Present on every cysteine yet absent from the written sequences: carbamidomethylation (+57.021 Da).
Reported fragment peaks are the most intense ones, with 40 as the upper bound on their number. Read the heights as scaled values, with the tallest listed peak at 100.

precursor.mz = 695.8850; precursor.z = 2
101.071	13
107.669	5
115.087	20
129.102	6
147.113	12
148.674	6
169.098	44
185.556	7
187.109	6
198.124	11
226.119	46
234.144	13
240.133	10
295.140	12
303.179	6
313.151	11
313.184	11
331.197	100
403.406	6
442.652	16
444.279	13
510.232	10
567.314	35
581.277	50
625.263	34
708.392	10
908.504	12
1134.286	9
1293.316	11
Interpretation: VSAPQSITYLPSK
Match confidence: secure
Modifications: none; Elemental formula: C63H103N15O20; Theoretical neutral mass: 1389.7504 Da; Share of listed intensity explained: 67%; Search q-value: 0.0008; From protein: Lipoprotein (HMPREF9195_00934, A0AA87NRF3); Residues: 234-246; Measured neutral mass: 1389.755 Da; Order not shown by the fragments: V1-S2, P4-Q5, S6-I7, T8-Y9
Matched peaks: [(101.071, "imm. Q"), (129.102, "y1-H2O"), (147.113, "y1"), (169.098, "b2-H2O"), (187.109, "b2"), (198.124, "int PQ-CO"), (226.119, "int PQ"), (234.144, "y2"), (240.133, "b3-H2O"), (295.140, "int PQS-H2O"), (313.151, "int PQS"), (313.184, "y3-H2O"), (331.197, "y3"), (444.279, "y4"), (567.314, "y10++"), (708.392, "y6"), (908.504, "y8")]

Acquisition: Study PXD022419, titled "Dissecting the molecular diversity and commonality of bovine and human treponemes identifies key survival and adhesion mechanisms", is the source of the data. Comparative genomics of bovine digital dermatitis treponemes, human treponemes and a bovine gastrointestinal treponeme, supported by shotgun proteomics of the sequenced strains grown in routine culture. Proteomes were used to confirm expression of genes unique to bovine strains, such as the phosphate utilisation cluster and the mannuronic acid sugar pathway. Sample conditions: material: cell pellet. The proteins were cleaved with trypsin. Data acquired on Q Exactive.